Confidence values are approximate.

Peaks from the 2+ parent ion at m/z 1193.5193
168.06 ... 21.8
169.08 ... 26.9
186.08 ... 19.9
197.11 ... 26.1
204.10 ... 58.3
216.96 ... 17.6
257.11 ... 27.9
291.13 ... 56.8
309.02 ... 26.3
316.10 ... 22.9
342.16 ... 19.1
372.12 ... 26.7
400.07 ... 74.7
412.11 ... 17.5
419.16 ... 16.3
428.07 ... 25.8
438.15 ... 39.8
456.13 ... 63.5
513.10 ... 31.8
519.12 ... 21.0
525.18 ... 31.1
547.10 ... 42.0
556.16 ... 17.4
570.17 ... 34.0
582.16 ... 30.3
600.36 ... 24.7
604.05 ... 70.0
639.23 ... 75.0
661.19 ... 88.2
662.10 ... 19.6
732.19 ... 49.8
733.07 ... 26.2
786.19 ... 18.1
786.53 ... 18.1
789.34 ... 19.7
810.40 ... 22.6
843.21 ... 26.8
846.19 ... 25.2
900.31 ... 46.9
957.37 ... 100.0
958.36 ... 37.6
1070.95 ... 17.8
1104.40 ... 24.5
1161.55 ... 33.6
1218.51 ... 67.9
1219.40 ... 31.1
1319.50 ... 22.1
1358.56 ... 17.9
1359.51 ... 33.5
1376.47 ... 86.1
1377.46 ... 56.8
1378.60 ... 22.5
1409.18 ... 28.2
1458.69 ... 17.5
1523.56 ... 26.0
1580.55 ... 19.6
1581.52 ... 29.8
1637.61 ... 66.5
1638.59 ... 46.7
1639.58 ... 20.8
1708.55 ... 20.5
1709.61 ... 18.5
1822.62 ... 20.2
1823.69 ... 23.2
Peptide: QGAC(cam)FGGAGGFGTGGFGGGFGGSFSGK
ID confidence: confident, 99%
Also possible: -
PTMs: carbamidomethylation on C4 | Theoretical neutral mass: 2385.0233 Da | Bond coverage: 21 of 26 | Protein's organism: Homo sapiens | Precursor neutral mass: 2385.024 Da | Order taken from the database: Q1-A3, C4-F5, G26-K27
Labelled peaks: y2 = 204.10, y3 = 291.13, y4 = 438.15, y5 = 525.18, y6 = 582.16, y7 = 639.23, y8 = 786.19, y9 = 843.21, y10 = 900.31, y11 = 957.37, y12 = 1104.40, y13 = 1161.55, y14 = 1218.51, y15 = 1319.50, y16 = 1376.47, y17 = 1523.56, y18 = 1580.55, y19 = 1637.61, y20 = 1708.55, y22 = 1822.62, b3 = 257.11, y16-H2O = 1358.56, y16-NH3 = 1359.51, y19-H2O 2+ = 810.40, b2-H2O = 168.06, b2-NH3 = 169.08, b4-NH3 = 400.07, b5-NH3 = 547.10, b6-NH3 = 604.05, b7-NH3 = 661.19, b8-NH3 = 732.19, b9-NH3 = 789.34, b10-NH3 = 846.19, b2 or y2-H2O = 186.08, b7-NH3 M+1 = 662.10, b8-NH3 M+1 = 733.07, y11 M+1 = 958.36, y14 M+1 = 1219.40, y16 M+1 = 1377.46, y19 M+1 = 1638.59, y20 M+1 = 1709.61, y22 M+1 = 1823.69

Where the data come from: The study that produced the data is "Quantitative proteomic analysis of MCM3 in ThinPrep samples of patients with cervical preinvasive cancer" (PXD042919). The sample is from Homo sapiens. Conditions of this sample: material: cervical cytology cells (ThinPrep liquid-based sample); method: Orbitrap Fusion Lumos, DDA. Protein cleavage by trypsin. Low-resolution MS/MS; allow 0.5 m/z on fragment masses.